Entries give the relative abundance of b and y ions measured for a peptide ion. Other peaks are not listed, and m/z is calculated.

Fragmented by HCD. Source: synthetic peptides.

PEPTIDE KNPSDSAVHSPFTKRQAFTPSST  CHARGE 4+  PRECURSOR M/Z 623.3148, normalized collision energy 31
(120.066,1.000) y1
(207.098,0.649) y2
(243.145,0.323) b2
(294.130,0.030) y3
(391.182,0.473) y4
(468.730,0.295) b9^2+
(492.230,0.060) y5
(512.246,0.348) b10^2+
(518.935,0.021) y14^3+
(542.257,0.135) b5
(551.622,0.031) b15^3+
(612.323,0.064) y11^2+
(617.987,0.222) b17^3+
(629.289,0.046) b6
(667.010,0.127) b18^3+
(688.676,0.031) y19^3+
(700.326,0.121) b7
(700.692,0.693) b19^3+
(717.687,0.028) y20^3+
(733.043,0.067) b20^3+
(734.383,0.103) y13^2+
(750.038,0.056) y21^3+
(762.054,0.457) b21^3+
(777.899,0.070) y14^2+
(791.065,0.193) b22^3+
(799.394,0.170) b8
(826.929,0.092) b15^2+
(846.429,0.070) y15^2+
(936.453,0.049) b9
(1023.485,0.062) b10
(1050.535,0.048) b19^2+

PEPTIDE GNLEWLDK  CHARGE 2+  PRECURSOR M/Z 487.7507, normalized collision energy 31
(147.113,0.205) y1
(172.072,0.696) b2
(262.140,0.627) y2
(285.156,0.120) b3
(375.224,0.365) y3
(402.219,0.046) y6^2+
(414.198,0.024) b4
(459.240,0.006) y7^2+
(561.303,1.000) y4
(600.278,0.014) b5
(690.346,0.629) y5
(713.362,0.007) b6
(803.430,0.518) y6

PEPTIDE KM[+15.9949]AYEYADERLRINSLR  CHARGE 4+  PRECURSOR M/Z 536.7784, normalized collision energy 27
(175.119,0.032) y1
(276.138,0.024) b2
(288.203,0.010) y2
(343.221,0.025) y8^3+
(386.235,1.000) y9^3+
(424.577,0.011) y10^3+
(502.611,0.134) y12^3+
(545.625,0.035) y13^3+
(578.849,0.018) y9^2+
(599.980,0.083) y14^3+
(623.659,0.409) y15^3+
(639.281,0.038) b5
(657.332,0.019) b16^3+
(672.670,0.565) y16^3+
(988.408,0.091) b8

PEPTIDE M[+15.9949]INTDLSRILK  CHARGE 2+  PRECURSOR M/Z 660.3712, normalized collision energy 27
(147.113,0.301) y1
(260.197,0.197) y2
(261.127,0.423) b2
(375.170,0.108) b3
(474.234,0.220) b8^2+
(476.217,0.049) b4
(529.382,0.062) y4
(530.311,0.199) y9^2+
(530.776,0.266) b9^2+
(587.318,0.074) b10^2+
(591.244,0.171) b5
(616.414,0.160) y5
(729.498,0.257) y6
(844.525,0.210) y7
(945.573,0.359) y8
(947.461,0.096) b8
(1059.616,1.000) y9
(1172.700,0.102) y10
(1173.630,0.352) b10

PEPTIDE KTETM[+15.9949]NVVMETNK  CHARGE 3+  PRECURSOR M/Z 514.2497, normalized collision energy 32
(147.113,0.170) y1
(230.150,0.026) b2
(261.156,0.119) y2
(304.141,0.079) b5^2+
(359.193,0.027) b3
(361.163,0.112) b6^2+
(362.203,0.213) y3
(410.697,0.060) b7^2+
(460.240,0.097) b4
(491.246,0.192) y4
(590.273,0.019) b10^2+
(607.276,0.215) b5
(622.286,0.696) y5
(640.797,0.031) b11^2+
(721.355,1.000) y6
(820.387,0.185) b7

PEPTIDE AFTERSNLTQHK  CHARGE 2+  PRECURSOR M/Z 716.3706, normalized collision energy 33
(147.113,0.160) y1
(219.113,0.055) b2
(284.172,0.533) y2
(412.230,0.048) y3
(492.273,0.034) y8^2+
(510.759,0.052) b9^2+
(513.278,0.097) y4
(605.304,0.060) b5
(607.318,0.034) y10^2+
(643.318,0.169) b11^2+
(806.379,0.066) b7
(919.463,0.116) b8
(1020.511,0.278) b9
(1148.569,1.000) b10
(1213.628,0.052) y10
(1285.628,0.090) b11

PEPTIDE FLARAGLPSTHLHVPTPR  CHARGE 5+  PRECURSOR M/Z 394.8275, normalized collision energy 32
(175.119,0.425) y1
(235.640,0.314) y4^2+
(261.160,0.090) b2
(272.172,0.354) y2
(373.219,0.186) y3
(452.258,0.251) y12^3+
(470.272,1.000) y4
(471.265,0.292) y13^3+
(478.775,0.043) y8^2+
(529.299,0.047) y9^2+
(559.335,0.059) b5
(569.341,0.116) y5
(572.815,0.058) y10^2+
(576.320,0.053) b11^2+
(616.357,0.125) b6
(621.341,0.160) y11^2+
(706.394,0.213) y13^2+
(706.399,0.213) y6
(729.441,0.154) b7
(819.484,0.068) y7
(826.493,0.038) b8
(1014.573,0.052) b10

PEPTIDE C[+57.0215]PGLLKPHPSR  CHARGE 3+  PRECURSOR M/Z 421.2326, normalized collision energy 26
(175.119,0.149) y1
(180.106,0.038) y3^2+
(248.635,0.021) y4^2+
(258.091,0.093) b2
(262.151,0.033) y2
(297.161,0.382) y5^2+
(315.112,0.190) b3
(359.204,0.737) y3
(361.209,0.196) y6^2+
(417.751,0.269) y7^2+
(428.196,0.081) b4
(452.247,0.035) b8^2+
(474.293,0.122) y8^2+
(496.263,0.198) y4
(502.804,0.834) y9^2+
(541.280,0.058) b5
(551.330,0.634) y10^2+
(593.315,1.000) y5
(721.410,0.076) y6
(834.494,0.022) y7

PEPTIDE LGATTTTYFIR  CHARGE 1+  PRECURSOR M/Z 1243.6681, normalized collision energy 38
(171.113,0.227) b2
(175.119,1.000) y1
(242.150,0.203) b3
(288.203,0.135) y2
(343.198,0.181) b4
(435.271,0.162) y3
(444.245,0.051) b5
(598.335,0.192) y4
(699.382,0.102) y5
(800.430,0.095) y6
(901.478,0.070) y7
(1073.563,0.031) y9